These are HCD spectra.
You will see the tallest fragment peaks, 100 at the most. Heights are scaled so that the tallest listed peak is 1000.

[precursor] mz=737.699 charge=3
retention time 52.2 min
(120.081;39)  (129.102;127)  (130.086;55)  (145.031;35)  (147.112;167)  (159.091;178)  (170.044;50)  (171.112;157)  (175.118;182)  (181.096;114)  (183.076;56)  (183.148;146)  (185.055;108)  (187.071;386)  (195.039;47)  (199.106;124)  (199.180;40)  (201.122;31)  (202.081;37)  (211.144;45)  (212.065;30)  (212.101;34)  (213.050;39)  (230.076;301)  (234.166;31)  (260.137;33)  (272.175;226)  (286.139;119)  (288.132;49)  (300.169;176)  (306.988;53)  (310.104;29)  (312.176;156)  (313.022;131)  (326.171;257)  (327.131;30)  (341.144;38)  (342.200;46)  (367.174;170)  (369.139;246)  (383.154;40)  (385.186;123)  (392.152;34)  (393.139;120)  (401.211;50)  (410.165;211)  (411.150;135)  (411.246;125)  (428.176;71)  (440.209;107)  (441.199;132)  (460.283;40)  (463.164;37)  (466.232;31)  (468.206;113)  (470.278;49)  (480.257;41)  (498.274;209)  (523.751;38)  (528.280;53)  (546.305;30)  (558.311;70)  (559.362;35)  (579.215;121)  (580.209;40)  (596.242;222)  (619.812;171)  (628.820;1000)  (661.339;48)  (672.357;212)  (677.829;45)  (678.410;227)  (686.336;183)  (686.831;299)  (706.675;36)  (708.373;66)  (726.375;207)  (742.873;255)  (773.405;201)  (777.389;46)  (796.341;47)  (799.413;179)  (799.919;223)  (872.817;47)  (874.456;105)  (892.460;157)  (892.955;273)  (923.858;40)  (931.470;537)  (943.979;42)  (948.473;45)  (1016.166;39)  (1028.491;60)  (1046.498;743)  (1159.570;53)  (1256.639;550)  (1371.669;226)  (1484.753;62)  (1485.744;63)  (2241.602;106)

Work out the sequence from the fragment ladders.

Charge 3+ and m/z 737.699 put the neutral mass of the precursor at 2210.075 Da.

Series: y; read from: C-terminus; start: water plus a proton (19.018):
y1 175.118: +156.100 = R
y2 312.176: +137.058 = H
y3 411.246: +99.070 = V
y4 558.311: +147.065 = F
y5 672.357: +114.046 = N
y6 773.405: +101.048 = T
y7 874.456: +101.051 = T
y8 931.470: +57.014 = G
y9 1046.498: +115.028 = D
y10 1159.570: +113.072 = L/I
y11 1256.639: +97.069 = P
y12 1371.669: +115.030 = D
y13 1484.753: +113.084 = L/I
Between the last y ion and the whole peptide (MH+): 726.33 = residues left unassigned

For the b series, read from the N-terminus and start from a proton (1.007):
b2 230.076: +229.069 = a gap (could be D + N, in either order)
b3 327.131: +97.055 = P
b4 428.176: +101.045 = T

From b 428.176, y 1484.753 and the neutral mass: 299.16 = a gap (could be L/I + W, in either order)

What the steps support is <229.069>PT<299.16>LDPLDGTTNFVHR; they leave the rest open. Each L may be isoleucine.

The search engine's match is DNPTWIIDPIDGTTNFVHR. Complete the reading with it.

229.069: DN, 229.070 by calculation
299.16: WI, 299.163 by calculation
Its calculated mass is 2210.076 Da, and the precursor gives 2210.075.

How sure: 99%
Peak labels: 120.081 = Imm-F, 159.091 = Imm-W, 171.112 = int PT-28, 175.118 = y1, 181.096 = int PT-18, 183.148 = int PI-28, 199.106 = int PT, 202.081 = a2, 211.144 = int PI, 212.065 = b2-18, 212.101 = int NP, 213.050 = b2-17, 230.076 = b2, 260.137 = int TW-28, 272.175 = int WI-28, 286.139 = int IDG, 288.132 = int TW, 300.169 = int WI, 310.104 = b3-17, 312.176 = y2, 326.171 = int IDP, 327.131 = b3, 342.200 = int IID, 367.174 = int PTW-18, 385.186 = int PTW, 410.165 = b4-18, 411.150 = b4-17, 411.246 = y3, 428.176 = b4, 441.199 = int DPID, 466.232 = y8^2, 523.751 = y9^2, 528.280 = int WIID, 558.311 = y4, 596.242 = b5-18, 619.812 = y11-18^2, 628.820 = y11^2, 661.339 = y17^3, 672.357 = y5, 677.829 = y12-17^2, 686.336 = y12^2, 726.375 = int PTWIID, 742.873 = y13^2, 773.405 = y6, 799.413 = y14^2, 799.919 = y14^2+i, 874.456 = y7, 892.460 = y15^2, 892.955 = y15^2+i, 931.470 = y8, 1028.491 = y9-18, 1046.498 = y9, 1159.570 = y10, 1256.639 = y11, 1371.669 = y12, 1484.753 = y13, 1485.744 = y13+i